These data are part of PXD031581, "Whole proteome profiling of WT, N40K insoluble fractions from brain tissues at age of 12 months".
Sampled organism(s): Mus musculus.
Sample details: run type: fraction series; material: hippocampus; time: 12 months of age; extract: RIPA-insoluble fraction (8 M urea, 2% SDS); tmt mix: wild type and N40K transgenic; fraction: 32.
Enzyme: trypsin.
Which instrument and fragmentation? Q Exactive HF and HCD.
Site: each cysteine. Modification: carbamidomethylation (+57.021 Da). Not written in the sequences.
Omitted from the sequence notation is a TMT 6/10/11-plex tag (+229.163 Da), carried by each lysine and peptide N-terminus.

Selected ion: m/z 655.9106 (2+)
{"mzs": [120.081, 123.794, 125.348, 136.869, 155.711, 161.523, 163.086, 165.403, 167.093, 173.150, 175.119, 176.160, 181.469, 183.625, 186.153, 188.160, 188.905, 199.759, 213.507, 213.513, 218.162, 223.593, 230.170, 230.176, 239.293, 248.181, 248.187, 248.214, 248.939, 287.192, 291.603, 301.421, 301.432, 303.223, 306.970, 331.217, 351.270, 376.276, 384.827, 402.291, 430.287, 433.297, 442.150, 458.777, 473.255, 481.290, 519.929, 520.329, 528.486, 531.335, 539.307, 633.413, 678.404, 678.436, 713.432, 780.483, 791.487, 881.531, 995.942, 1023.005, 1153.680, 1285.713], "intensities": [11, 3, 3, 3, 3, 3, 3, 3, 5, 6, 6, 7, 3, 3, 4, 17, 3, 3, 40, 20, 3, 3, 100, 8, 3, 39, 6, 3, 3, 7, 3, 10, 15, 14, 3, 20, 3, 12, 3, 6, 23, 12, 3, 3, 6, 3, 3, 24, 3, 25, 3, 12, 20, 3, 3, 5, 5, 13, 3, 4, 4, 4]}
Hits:
- TVTFLSGK	near certain, 99%
Theoretical neutral mass: 1309.8011 Da
Matched intensity: 51%
Backbone bonds with an ion: 7 of 7
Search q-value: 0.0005
From protein: Nuclear receptor subfamily 1 group D member 2 (Nr1d2, Q60674)
Position in protein: 457-464
Taxon: Mus musculus
Neutral mass: 1309.807 Da
Order not fixed by the main ion series: none
Explained peaks:
y1	376.276
y2	433.297
y3	520.329
y4	633.413
y5	780.483
y6	881.531
b1	331.217
b2	430.287
b3	531.335
b4	678.404
b5	791.487
a1	303.223
a2	402.291
imm(F)	120.081
whole tag	230.170